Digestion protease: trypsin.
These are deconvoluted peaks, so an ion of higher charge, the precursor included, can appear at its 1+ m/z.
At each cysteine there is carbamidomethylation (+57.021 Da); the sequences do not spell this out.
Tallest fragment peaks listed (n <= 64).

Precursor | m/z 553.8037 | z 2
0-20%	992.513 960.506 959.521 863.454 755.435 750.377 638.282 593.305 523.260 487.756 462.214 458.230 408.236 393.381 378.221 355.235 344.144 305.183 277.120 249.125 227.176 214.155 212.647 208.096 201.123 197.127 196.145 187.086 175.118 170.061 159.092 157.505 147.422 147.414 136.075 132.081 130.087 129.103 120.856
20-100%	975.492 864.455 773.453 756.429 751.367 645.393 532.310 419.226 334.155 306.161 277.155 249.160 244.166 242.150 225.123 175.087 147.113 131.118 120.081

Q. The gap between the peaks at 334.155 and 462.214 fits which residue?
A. Subtraction gives 128.059, which matches the residue mass of glutamine (Q) (128.059).

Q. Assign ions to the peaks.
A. 120.081 -> F immonium | 129.103 -> y1-H2O | 130.087 -> y1-NH3 | 147.113 -> y1 | 159.092 -> W immonium | 201.123 -> y2-NH3 | 214.155 -> int QI-CO | 227.176 -> int IL | 242.150 -> int QI | 305.183 -> y3 | 306.161 -> a2 | 334.155 -> b2 | 355.235 -> int QIL | 378.221 -> y7-H2O++ | 419.226 -> y4 | 462.214 -> b3 | 532.310 -> y5 | 645.393 -> y6 | 755.435 -> y7-H2O | 756.429 -> y7-NH3 | 773.453 -> y7

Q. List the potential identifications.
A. FWQILNSAK
P(correct): 0.99
Runners-up: nothing close